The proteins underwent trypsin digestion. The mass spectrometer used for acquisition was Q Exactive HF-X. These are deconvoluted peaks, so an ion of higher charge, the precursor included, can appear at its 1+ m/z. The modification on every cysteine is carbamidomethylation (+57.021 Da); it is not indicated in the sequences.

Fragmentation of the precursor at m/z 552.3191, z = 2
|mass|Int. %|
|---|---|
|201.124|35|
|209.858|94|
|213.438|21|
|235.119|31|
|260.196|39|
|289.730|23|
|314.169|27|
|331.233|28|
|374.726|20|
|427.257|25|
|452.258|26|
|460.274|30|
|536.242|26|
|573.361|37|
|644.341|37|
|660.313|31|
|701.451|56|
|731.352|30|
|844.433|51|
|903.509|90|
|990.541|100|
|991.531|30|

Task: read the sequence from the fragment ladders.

The 2+ precursor ion, m/z 552.3191, has neutral mass 1102.624 Da.

The y series goes from the C-terminus, and its starting value is water plus a proton (19.018):
y2 260.196: +241.178 = a mass that would fit K + L/I
y3 331.233: +71.037 = A
y4 460.274: +129.041 = E
y5 573.361: +113.087 = L/I
y6 701.451: +128.090 = K
y8 903.509: +202.058 = a mass that would fit A + M, or D + S
y9 990.541: +87.032 = S
MH+ minus the last y ion: 113.09 = L/I

Start at 1.007 (a proton) and follow the b series from the N-terminus:
b2 201.124: +200.117 = a mass that would fit L/I + S, or T + V
b? 844.433: +643.309 = a gap of unknown composition
From the final b ion to the whole peptide (MH+ minus water): 241.19 = a mass that would fit K + L/I

Reading, N- to C-terminus: LS[gap 202.058]KLEA[gap 241.178] (unresolved stretches are given as masses). Any L could be I.

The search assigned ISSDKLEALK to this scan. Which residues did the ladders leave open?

202.058 Da is SD, whose residues add up to 202.059.
241.178 Da is LK, whose residues add up to 241.179.
The whole peptide comes to 1102.623 Da, against 1102.624 measured.

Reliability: 99%
What each peak is: 260.196 = y2 | 331.233 = y3 | 460.274 = y4 | 573.361 = y5 | 701.451 = y6 | 903.509 = y8 | 452.258 = y8++ | 990.541 = y9 | 201.124 = b2 | 844.433 = b8 | 314.169 = b6-NH3++